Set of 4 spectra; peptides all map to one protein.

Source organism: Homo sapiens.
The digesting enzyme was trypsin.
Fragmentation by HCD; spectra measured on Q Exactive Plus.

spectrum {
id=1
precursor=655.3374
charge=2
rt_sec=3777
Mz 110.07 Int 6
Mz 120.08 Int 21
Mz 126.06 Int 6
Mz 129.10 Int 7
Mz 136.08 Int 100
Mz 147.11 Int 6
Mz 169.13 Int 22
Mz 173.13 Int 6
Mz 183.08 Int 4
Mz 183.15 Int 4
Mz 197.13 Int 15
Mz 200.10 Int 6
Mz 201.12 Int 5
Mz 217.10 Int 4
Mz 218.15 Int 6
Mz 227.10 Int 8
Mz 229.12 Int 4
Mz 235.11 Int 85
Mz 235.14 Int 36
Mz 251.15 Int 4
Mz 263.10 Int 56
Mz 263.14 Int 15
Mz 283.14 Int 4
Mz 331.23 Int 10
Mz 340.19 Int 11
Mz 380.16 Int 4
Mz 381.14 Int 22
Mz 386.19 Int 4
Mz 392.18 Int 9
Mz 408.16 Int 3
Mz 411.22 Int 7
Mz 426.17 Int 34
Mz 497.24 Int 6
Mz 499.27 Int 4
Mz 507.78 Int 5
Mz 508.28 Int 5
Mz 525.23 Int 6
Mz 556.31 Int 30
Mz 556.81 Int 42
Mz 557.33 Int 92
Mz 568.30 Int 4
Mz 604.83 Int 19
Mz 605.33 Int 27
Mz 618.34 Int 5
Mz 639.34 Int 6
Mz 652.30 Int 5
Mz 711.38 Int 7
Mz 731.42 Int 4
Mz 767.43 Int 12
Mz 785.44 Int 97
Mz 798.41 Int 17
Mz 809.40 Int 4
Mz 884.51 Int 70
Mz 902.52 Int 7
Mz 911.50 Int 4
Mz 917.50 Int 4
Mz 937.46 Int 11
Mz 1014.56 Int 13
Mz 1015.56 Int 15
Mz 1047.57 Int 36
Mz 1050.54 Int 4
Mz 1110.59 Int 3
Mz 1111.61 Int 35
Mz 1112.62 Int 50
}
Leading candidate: N[+0.9840]FYVEVPELAK 95%
Interpreted peaks: 120.08 is imm. F | 129.10 is y1-H2O | 136.08 is imm. Y | 147.11 is y1 | 169.13 is VP-CO internal | 197.13 is VP internal | 201.12 is y2-NH3 | 218.15 is y2 | 227.10 is PE internal | 229.12 is VE internal | 235.11 is a2 | 235.14 is YV-CO internal | 263.10 is b2 | 263.14 is YV internal | 331.23 is y3 | 340.19 is PEL internal | 392.18 is YVE internal | 408.16 is b3-H2O | 411.22 is PELA internal | 426.17 is b3 | 497.24 is a4 | 525.23 is b4 | 557.33 is y5 | 767.43 is y7-H2O | 785.44 is y7 | 884.51 is y8 | 1047.57 is y9

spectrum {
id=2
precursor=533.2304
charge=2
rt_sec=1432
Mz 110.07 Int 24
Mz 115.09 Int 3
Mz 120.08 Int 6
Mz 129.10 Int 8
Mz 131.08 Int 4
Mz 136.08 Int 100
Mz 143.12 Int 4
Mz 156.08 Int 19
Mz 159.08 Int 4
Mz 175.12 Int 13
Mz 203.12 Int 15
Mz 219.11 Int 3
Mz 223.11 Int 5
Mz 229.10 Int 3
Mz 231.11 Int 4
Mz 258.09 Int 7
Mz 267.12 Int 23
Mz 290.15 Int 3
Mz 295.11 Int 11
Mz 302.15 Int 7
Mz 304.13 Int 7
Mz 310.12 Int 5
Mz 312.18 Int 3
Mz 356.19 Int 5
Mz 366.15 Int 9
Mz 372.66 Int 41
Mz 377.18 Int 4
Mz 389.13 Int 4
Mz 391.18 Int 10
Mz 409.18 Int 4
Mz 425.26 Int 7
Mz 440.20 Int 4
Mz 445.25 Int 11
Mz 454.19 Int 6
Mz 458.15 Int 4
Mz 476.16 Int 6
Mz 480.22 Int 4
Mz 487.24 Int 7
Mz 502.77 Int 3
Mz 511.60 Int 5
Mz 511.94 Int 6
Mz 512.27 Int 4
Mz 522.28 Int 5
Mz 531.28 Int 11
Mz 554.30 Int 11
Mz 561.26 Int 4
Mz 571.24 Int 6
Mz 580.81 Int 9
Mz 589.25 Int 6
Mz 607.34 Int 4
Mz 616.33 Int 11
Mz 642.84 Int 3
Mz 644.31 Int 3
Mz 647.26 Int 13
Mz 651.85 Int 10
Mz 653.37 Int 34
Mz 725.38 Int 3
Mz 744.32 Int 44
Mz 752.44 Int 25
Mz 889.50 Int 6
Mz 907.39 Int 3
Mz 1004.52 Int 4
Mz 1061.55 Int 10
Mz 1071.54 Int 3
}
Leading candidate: ASYPC[+57.0215]MSLH 99%
Interpreted peaks: 110.07 is imm. H | 131.08 is a2 | 136.08 is imm. Y | 156.08 is y1 | 159.08 is b2 | 258.09 is PC[+57.0215] internal | 304.13 is b3-H2O | 356.19 is y3 | 372.66 is y6++ | 389.13 is PC[+57.0215]M internal | 454.19 is y7++ | 476.16 is PC[+57.0215]MS internal | 487.24 is y4 | 589.25 is PC[+57.0215]MSL internal | 647.26 is y5 | 744.32 is y6 | 907.39 is y7

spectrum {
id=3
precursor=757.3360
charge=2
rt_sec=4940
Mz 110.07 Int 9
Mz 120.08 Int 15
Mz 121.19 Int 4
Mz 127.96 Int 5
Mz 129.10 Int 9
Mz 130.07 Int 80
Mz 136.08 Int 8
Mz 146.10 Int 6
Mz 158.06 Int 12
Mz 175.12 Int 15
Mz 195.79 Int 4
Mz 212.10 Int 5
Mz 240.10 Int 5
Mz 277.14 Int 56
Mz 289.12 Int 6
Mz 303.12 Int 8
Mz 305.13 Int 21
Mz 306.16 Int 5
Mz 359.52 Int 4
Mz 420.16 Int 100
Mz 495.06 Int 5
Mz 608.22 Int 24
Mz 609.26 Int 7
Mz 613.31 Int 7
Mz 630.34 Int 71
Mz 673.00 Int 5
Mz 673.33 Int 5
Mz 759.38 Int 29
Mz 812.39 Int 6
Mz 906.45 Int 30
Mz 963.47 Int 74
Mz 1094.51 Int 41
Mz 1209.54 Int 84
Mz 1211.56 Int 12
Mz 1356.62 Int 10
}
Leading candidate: [+26.0157]-MFDMGFEPQVMR 90%
Interpreted peaks: 120.08 is imm. F | 130.07 is a1 | 158.06 is b1 | 175.12 is y1 | 277.14 is a2 | 305.13 is b2 | 306.16 is y2 | 420.16 is b3 | 608.22 is b5 | 613.31 is y5-NH3 | 630.34 is y5 | 759.38 is y6 | 906.45 is y7 | 963.47 is y8 | 1094.51 is y9 | 1209.54 is y10 | 1356.62 is y11

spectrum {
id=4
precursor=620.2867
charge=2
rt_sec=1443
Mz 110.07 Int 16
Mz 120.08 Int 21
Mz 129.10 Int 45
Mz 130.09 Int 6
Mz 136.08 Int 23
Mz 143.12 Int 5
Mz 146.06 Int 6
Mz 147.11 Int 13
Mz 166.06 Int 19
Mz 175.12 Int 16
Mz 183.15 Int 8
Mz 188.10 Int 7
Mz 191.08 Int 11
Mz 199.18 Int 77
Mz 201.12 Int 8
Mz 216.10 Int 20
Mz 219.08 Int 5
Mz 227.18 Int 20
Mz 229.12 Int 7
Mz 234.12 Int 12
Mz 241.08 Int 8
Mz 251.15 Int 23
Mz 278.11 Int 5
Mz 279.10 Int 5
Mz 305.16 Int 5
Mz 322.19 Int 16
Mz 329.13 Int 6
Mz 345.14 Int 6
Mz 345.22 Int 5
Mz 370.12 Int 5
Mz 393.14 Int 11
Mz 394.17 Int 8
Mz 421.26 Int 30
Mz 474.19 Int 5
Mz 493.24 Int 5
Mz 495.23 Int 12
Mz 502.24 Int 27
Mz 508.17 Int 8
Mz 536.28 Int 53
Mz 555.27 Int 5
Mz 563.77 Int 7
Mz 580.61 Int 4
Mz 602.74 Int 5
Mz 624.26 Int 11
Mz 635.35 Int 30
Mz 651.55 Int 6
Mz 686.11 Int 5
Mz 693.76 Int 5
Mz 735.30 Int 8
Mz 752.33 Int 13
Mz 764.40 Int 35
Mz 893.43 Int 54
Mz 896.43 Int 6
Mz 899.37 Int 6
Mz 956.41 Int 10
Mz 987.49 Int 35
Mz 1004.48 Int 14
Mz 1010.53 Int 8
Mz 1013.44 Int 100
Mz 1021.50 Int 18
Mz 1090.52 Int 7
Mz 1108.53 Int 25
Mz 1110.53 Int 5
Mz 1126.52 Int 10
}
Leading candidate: MSQEEVN[+0.9840]VFR 99%
Interpreted peaks: 120.08 is imm. F | 175.12 is y1 | 191.08 is a2 | 219.08 is b2 | 305.16 is y2-NH3 | 322.19 is y2 | 329.13 is b3-H2O | 345.14 is SQE internal | 421.26 is y3 | 474.19 is SQEE internal | 502.24 is y8-H2O++ | 536.28 is y4 | 635.35 is y5 | 764.40 is y6 | 893.43 is y7 | 1004.48 is y8-NH3 | 1021.50 is y8 | 1090.52 is y9-H2O | 1108.53 is y9

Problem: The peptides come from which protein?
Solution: Probable ATP-dependent RNA helicase DDX46 (DDX46, Q7L014).

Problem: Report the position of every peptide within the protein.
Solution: NFYVEVPELAK (334-344), MSQEEVNVFR (345-354), MFDMGFEPQVMR (534-545), ASYPCMSLH (642-650).

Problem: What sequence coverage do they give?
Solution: They cover 42 of 1031 residues (4%).